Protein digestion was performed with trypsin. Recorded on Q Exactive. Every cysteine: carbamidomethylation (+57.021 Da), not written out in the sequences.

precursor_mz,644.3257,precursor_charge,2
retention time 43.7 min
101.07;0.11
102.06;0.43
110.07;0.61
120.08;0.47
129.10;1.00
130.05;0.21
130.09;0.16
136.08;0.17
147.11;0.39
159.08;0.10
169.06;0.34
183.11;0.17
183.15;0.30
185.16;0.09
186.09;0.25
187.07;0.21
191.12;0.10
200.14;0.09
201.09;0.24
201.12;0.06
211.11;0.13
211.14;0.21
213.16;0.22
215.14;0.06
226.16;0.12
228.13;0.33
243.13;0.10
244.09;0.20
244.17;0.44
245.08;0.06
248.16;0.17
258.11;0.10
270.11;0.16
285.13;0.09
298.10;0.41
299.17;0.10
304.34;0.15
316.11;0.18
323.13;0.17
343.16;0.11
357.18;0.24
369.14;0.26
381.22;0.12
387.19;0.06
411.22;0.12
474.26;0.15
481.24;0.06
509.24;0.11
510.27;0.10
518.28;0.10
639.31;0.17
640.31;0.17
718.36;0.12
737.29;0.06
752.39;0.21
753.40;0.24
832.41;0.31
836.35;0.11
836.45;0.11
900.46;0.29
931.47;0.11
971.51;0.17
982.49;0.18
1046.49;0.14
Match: LNEVNAEIEEK
Confidence: 99%
Modifications: none
Precursor mass error: +1.1 ppm
Explained intensity: 27%
Bond coverage: 6 of 10
Order taken from the database: L1-N2, A6-E7, I8-E10
Ions assigned:
- 129.10: y1-H2O
- 102.06: imm. E
- 147.11: y1
- 228.13: b2
- 832.41: y7
- 357.18: b3
- 130.09: y1-NH3
- 211.11: b2-NH3
- 718.36: y6
- 931.47: y8
- 518.28: y4
- 200.14: a2
- 387.19: y3-H2O
Further peaks fit a co-eluting peptide: EGEAFLEEHPK (2+), giving b2 187.07, y2 244.17, b3 316.11, y3 381.22, y4 510.27, y5 639.31, y6 752.39